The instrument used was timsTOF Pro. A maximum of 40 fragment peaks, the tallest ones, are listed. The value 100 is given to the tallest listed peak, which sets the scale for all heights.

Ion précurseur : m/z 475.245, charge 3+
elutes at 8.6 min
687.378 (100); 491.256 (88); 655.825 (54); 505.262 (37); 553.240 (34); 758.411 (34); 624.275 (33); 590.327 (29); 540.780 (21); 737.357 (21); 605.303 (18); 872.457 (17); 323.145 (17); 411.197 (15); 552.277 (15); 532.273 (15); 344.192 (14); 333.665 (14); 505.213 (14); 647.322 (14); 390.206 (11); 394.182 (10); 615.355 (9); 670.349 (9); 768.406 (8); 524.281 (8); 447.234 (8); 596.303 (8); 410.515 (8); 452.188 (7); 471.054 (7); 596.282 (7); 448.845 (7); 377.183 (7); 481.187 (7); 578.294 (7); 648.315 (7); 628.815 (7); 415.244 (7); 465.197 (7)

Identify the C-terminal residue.
Arginine, written R.

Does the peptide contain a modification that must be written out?
None.

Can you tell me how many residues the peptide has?
A total of 13 residues.

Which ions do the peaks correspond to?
[(390.206, "y3"), (491.256, "y4"), (590.327, "y5"), (687.378, "y6"), (344.192, "y6++"), (758.411, "y7"), (872.457, "y8"), (505.262, "y9++"), (540.780, "y10++"), (605.303, "y11++"), (655.825, "y12++"), (552.277, "b5"), (333.665, "b6++"), (737.357, "b7"), (670.349, "y6-NH3"), (648.315, "b6-H2O"), (524.281, "a5"), (323.145, "int. AHN"), (394.182, "int. AHNA"), (452.188, "int. EAHN")]

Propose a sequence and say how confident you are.
ITEAHNAPVTSQR (confident, 99%)